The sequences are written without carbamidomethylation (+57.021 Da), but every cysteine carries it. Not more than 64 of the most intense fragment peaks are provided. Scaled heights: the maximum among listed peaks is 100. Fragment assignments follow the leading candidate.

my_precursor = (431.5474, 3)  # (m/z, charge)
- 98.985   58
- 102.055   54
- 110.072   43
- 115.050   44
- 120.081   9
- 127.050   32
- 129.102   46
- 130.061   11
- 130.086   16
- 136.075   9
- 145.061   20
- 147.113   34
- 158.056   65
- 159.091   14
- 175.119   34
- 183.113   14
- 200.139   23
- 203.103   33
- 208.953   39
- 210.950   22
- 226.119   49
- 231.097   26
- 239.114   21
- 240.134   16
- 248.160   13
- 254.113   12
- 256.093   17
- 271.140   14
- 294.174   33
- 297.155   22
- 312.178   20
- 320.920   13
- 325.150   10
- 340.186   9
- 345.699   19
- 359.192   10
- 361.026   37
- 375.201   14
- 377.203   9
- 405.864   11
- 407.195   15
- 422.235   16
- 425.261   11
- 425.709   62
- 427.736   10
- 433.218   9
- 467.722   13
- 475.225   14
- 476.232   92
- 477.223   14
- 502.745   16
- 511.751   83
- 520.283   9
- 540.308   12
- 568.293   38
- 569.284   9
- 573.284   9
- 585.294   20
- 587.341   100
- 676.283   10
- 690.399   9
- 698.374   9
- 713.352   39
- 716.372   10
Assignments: immonium H = 110.072, a1 = 130.061, b1 = 158.056, y1 = 175.119, b2-NH3 = 254.113, b2 = 271.140, y2 = 312.178, b3-NH3 = 325.150, y3 = 425.261, y6++ = 425.709, y7-NH3++ = 467.722, y7++ = 476.232, y8-H2O++ = 502.745, y8++ = 511.751, y9++ = 568.293, y4 = 585.294, y5 = 713.352
Best candidate: (carb)-NLATHQCLHR
Probability correct: 99%
Other candidates: none
Elemental formula: C52H85N21O16S
Precursor mass error: -0.0 ppm
Share of listed intensity explained: 36%
Bonds covered: 9 of 9
Order taken from the database: none

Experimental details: Material from Homo sapiens was analysed. Sample conditions: strain: U2OS; treatment: hydroxyurea; time: 2 h; extract: His10-SUMO-2 conjugate purification (denaturing). The enzyme used for digestion was trypsin. The peptide ions were fragmented by HCD.